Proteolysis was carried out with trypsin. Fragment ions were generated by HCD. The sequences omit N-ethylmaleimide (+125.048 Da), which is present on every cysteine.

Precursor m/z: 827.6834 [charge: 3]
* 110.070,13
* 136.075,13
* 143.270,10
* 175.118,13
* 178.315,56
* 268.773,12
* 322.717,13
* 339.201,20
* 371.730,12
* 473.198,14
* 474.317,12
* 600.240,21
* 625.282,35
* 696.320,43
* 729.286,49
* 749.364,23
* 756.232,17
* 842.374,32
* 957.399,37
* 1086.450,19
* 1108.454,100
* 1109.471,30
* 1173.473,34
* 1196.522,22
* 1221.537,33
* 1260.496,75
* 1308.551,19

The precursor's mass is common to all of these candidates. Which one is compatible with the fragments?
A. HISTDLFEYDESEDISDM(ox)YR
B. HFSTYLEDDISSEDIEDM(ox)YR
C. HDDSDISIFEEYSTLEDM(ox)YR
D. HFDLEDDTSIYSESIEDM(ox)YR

The answer is HFSTYLEDDISSEDIEDM(ox)YR, option B. The matched b and y ions number 4 for A, 12 for B, 4 for C and 5 for D.

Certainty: very high
Fragment assignments:
175.118	y1
600.240	y4
729.286	y5
842.374	y6
957.399	y7
1086.450	y8
1173.473	y9
1260.496	y10
749.364	b6
1108.454	b9
1221.537	b10
1308.551	b11
1109.471	y9-CH4SO
110.070	H immonium
136.075	Y immonium